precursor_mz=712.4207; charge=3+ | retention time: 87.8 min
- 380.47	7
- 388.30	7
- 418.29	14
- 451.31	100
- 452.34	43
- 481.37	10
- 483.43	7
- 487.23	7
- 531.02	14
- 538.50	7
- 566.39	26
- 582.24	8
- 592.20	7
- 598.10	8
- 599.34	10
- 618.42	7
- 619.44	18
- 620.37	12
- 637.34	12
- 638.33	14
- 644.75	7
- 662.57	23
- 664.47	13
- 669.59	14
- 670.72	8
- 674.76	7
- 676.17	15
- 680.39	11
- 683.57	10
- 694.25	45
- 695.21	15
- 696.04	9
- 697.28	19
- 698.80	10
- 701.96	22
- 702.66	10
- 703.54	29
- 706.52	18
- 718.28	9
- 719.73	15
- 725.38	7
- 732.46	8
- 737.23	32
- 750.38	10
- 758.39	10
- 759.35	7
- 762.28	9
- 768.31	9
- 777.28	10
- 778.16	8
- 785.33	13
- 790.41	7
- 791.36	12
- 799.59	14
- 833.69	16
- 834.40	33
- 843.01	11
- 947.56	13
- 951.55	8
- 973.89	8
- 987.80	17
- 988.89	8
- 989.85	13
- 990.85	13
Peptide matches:
1) (+304.21)-LLPYVGLLQHMDK(+304.21), probability 99%
PTMs: a TMTpro tag on the N-terminus and a TMTpro tag on K13
Precursor mass error: -3.1 ppm
Explained intensity: 27%
Cleavages seen: 7 of 12
Species: Homo sapiens
Matched peaks:
m/z 451.31: y1
m/z 834.40: y4
m/z 566.39: y2
m/z 697.28: y3
m/z 706.52: precursor-H2O+++
m/z 531.02: b7++
m/z 418.29: b1
m/z 947.56: b6
m/z 843.01: b12++
m/z 538.50: y6++

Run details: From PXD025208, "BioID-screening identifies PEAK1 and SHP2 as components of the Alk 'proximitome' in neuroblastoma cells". The biological source of the sample is Homo sapiens. Protein digestion was performed with trypsin. Fragmentation: CID; instrument: Orbitrap Fusion Lumos. Fragment tolerance: 0.5 m/z.